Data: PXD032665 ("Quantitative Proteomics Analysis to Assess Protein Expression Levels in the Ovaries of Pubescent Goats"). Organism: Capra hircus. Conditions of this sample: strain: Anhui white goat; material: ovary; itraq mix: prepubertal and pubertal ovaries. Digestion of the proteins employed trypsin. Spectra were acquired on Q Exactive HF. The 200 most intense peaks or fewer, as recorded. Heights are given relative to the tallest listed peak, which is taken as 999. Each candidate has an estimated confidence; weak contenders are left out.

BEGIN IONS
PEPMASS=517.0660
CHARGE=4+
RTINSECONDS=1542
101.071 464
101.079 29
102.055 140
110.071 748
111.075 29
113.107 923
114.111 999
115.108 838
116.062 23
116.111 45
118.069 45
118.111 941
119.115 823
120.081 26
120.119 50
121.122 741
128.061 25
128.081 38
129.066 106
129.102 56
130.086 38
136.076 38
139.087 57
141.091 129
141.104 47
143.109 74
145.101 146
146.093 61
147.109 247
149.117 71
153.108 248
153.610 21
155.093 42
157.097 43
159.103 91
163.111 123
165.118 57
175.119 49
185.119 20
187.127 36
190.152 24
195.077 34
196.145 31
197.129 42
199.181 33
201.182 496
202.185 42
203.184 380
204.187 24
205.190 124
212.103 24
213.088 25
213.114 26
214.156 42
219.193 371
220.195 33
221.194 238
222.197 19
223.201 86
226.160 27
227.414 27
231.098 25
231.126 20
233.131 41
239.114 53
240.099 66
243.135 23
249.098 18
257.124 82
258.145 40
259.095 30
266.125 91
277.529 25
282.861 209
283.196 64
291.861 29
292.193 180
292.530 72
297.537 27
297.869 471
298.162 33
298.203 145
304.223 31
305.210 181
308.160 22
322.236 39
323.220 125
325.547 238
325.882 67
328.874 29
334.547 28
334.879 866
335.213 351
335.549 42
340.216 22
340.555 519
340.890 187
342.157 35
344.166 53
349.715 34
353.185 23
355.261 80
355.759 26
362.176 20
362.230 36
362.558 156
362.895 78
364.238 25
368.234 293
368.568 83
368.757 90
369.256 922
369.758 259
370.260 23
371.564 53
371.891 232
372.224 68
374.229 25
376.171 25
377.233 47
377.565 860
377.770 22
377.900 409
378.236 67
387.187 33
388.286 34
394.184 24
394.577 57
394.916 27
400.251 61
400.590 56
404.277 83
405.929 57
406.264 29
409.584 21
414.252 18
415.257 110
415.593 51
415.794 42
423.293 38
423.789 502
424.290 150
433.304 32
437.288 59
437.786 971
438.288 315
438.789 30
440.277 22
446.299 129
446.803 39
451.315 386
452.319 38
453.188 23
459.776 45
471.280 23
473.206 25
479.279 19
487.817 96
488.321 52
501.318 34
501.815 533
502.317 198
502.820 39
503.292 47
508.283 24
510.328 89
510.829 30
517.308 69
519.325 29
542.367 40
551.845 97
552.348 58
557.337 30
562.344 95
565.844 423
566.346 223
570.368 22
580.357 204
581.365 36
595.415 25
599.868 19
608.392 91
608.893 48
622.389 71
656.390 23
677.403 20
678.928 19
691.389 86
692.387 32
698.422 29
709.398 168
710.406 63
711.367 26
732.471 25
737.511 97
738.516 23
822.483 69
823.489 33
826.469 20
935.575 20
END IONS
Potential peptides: {"(itraq8)-K(itraq8)HQQLLEEK(itraq8)": "high, 99%"}
Calculated mass: 2064.2460 Da | Mass error: -5.3 ppm | Bond coverage: 8 of 8 | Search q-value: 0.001 | Neutral mass: 2064.235 Da | Order not shown by the fragments: none
Labelled peaks: 114.111 (tag reporter), 437.786 (b2++), 118.111 (tag reporter), 113.107 (tag reporter), 369.256 (b1++), 334.879 (b3+++), 377.565 (b4+++), 115.108 (tag reporter), 119.115 (tag reporter), 110.071 (immonium H), 121.122 (tag reporter), 501.815 (b3++), 101.071 (immonium Q), 565.844 (b4++), 377.900 (b4+++ M+1), 451.315 (y1+), 335.213 (b3+++ M+1), 438.288 (b2++ M+1), 369.758 (b1++ M+1), 566.346 (b4++ M+1), 580.357 (y2+), 502.317 (b3++ M+1), 305.210 (cleaved tag), 292.193 (b2+++), 709.398 (y3+), 102.055 (immonium E), 415.257 (b5+++), 737.511 (b1+), 562.344 (y2-H2O+), 266.125 (int HQ), 691.389 (y3-H2O+), 257.124 (int QQ), 292.530 (b2+++ M+1), 622.389 (b5++), 822.483 (y4+), 378.236 (b4+++ M+2), 710.406 (y3+ M+1), 415.593 (b5+++ M+1), 120.119 (tag reporter), 459.776 (y5-NH3++), 116.111 (tag reporter), 335.549 (b3+++ M+2), 502.820 (b3++ M+2), 452.319 (y1+ M+1), 581.365 (y2+ M+1), 823.489 (y4+ M+1), 433.304 (y1-H2O+), 692.387 (y3-H2O+ M+1), 438.789 (b2++ M+2), 111.075 (immonium H M+1), 226.160 (y1++), 394.184 (int HQQ), 370.260 (b1++ M+2), 738.516 (b1+ M+1), 678.928 (b6++)